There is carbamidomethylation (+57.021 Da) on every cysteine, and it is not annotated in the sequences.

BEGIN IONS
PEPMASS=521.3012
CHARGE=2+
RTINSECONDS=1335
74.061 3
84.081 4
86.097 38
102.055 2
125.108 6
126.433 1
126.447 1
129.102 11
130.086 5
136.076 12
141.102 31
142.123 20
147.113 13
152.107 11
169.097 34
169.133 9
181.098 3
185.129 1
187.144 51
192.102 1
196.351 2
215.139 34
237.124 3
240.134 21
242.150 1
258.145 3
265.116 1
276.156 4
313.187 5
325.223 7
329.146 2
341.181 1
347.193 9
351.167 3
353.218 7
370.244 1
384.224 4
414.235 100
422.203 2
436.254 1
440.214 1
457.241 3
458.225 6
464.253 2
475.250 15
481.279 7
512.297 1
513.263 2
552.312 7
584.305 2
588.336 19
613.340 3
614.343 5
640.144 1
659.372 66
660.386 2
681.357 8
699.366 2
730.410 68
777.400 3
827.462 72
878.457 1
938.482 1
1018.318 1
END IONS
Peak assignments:
147.113: y1 +K
276.156: y2 +E
347.193: y3 +A
475.250: y4 +Q
588.336: y5 +I
659.372: y6 +A
730.410: y7 +A
827.462: y8 +P
414.235: y8^2
215.139: b2 +LT
129.102: y1-H2O
130.086: y1-NH3
258.145: y2-H2O
457.241: y4-H2O
458.225: y4-NH3
436.254: b5-H2O
878.457: b9-NH3
187.144: a2
512.297: precursor-H2O^2
141.102: int PA-CO
169.097: int PA
185.129: int AI
240.134: int PAA
242.150: int IQ
313.187: int AIQ
329.146: int QAE
341.181: int TPAA
353.218: int PAAI
384.224: int AAIQ
481.279: int PAAIQ
552.312: int PAAIQA
74.061: imm T
84.081: imm K-NH3
86.097: imm L/I
102.055: imm E
Candidate peptides:
- LTPAAIQAEK [0.99]
Chemical formula: C46H80N12O15; Precursor error: +1.2 ppm; Matched intensity: 85%; Cleavages seen: 8 of 9; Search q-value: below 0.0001; Protein match: HECT-type E3 ubiquitin transferase (SMACR_06263, A0A8S8ZDN5); Location: 2753-2762; Taxon: Sordaria macrospora

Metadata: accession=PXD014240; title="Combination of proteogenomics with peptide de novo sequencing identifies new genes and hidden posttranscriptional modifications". Sample from Sordaria macrospora. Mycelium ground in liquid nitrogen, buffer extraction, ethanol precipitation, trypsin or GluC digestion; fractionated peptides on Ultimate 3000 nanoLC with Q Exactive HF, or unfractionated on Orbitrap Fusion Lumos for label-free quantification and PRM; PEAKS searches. Sample details: strain: R19027 (wild type); genotype: wild type; genome: PRJNA391581; material: mycelium; time: 7 days; medium: BMM liquid medium; method: trypsin digestion, pH 8. The digestion used trypsin.